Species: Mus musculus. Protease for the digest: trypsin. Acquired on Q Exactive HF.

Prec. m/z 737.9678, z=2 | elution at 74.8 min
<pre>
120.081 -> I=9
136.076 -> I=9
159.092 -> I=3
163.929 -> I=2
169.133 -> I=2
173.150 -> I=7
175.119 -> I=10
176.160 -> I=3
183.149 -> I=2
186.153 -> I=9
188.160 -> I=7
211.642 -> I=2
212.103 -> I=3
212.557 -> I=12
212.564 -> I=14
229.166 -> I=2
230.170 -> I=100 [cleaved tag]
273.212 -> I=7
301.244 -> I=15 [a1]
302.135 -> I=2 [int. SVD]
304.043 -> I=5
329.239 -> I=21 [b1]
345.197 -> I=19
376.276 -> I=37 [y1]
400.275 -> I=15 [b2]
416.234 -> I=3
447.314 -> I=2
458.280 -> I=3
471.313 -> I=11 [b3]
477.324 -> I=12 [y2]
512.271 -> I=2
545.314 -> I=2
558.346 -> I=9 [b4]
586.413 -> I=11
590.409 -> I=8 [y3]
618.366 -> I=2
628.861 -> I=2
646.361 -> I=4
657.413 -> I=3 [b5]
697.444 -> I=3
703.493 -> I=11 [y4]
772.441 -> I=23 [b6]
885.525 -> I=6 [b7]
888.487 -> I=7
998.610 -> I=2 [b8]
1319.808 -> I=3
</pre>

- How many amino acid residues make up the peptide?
  10 residues long.

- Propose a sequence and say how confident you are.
  (tmt)-VAASVDLITK(tmt) [high]
Probably mixed in: (tmt)-DLSTIEPLK(tmt)/2 at m/z 737.45, with b2 458.280, b3 545.314, y3 586.413, b4 646.361, b6 888.487